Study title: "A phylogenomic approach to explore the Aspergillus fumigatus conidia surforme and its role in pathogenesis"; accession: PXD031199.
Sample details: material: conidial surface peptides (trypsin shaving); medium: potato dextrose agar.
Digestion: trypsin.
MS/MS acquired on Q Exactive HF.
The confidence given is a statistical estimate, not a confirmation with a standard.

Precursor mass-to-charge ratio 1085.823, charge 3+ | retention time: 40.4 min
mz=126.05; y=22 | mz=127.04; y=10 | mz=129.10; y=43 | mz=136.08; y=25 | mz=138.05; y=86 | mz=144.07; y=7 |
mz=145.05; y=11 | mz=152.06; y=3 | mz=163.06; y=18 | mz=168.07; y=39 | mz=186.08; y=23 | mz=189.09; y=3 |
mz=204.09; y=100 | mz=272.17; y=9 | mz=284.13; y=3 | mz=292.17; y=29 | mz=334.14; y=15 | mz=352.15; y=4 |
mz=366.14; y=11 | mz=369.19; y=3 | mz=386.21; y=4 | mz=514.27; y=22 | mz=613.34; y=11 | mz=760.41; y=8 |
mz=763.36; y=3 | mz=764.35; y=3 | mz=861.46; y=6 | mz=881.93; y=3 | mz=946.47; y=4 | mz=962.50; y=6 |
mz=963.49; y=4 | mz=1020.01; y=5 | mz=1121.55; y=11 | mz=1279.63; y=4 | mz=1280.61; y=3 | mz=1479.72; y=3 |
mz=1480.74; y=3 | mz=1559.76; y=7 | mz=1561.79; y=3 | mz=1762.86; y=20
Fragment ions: 136.08 -> Y immonium, 138.05 -> ox HexNAc fragment, 144.07 -> ox HexNAc fragment, 168.07 -> ox HexNAc-2H2O, 186.08 -> ox HexNAc-H2O, 189.09 -> b2, 204.09 -> ox HexNAc, 272.17 -> y2, 284.13 -> int PGE, 292.17 -> int YK, 334.14 -> b3-H2O, 352.15 -> b3, 366.14 -> ox HexHexNAc, 369.19 -> y3-NH3, 386.21 -> y3, 514.27 -> y5, 613.34 -> y6, 760.41 -> y7, 763.36 -> b7, 861.46 -> y8, 962.50 -> y9, 1020.01 -> Y0 2+, 1121.55 -> Y1 2+, 1279.63 -> b12
What it could be:
  STYKPGETVN(HexNAc2Hex5)TTFVGANPR (prob. 90%)
Molecular formula: C135H215N27O65; Calculated monoisotopic mass: 3254.4348 Da; Intensity explained: 73%; Bonds covered: 10 of 18; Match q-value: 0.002; Precursor neutral mass: 3254.447 Da